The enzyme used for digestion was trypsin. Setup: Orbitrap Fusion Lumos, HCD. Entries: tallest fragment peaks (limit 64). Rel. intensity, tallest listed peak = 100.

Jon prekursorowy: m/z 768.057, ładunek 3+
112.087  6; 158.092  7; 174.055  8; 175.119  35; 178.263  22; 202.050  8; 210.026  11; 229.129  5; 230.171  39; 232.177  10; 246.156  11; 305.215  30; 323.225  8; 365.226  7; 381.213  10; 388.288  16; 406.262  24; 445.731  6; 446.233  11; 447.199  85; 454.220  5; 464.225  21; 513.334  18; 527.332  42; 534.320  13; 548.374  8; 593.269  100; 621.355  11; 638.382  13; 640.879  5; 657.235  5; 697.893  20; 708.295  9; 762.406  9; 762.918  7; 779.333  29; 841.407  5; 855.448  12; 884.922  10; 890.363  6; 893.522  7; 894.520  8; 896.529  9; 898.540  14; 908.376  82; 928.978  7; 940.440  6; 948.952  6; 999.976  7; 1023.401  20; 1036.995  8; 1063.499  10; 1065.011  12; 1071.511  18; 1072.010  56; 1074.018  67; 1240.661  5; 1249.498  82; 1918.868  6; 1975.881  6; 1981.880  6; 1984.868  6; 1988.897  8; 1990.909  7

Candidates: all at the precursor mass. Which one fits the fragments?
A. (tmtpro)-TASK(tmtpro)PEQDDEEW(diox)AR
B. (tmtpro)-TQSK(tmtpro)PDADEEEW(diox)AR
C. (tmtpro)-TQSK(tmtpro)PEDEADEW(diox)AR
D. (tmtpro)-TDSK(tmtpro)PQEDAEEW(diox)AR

(tmtpro)-TQSK(tmtpro)PEDEADEW(diox)AR (C). Matched b and y ions by option: 7 for A, 13 for B, 18 for C and 9 for D.

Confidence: 0.90
Identified fragments: y1 +R 175.119 | y2 +A 246.156 | y3 +W(diox) 464.225 | y4 +E 593.269 | y5 +D 708.295 | y6 +A 779.333 | y7 +E 908.376 | y8 +D 1023.401 | y10 +PE 1249.498 | y11 2+ +K(tmtpro) 841.407 | y12 2+ +S 884.922 | y13 2+ +Q 948.952 | b1 +(tmtpro)-T 406.262 | b2 +Q 534.320 | b3 +S 621.355 | b4 2+ +K(tmtpro) 527.332 | b7 2+ +PED 697.893 | b10 2+ +EAD 855.448 | y1-NH3 158.092 | y2-NH3 229.129 | y3-NH3 447.199 | y7-H2O 890.363 | y13-NH3 2+ 940.440 | internal PEDEAD 657.235 | Imm-R-NH3 112.087 | cleaved tag 305.215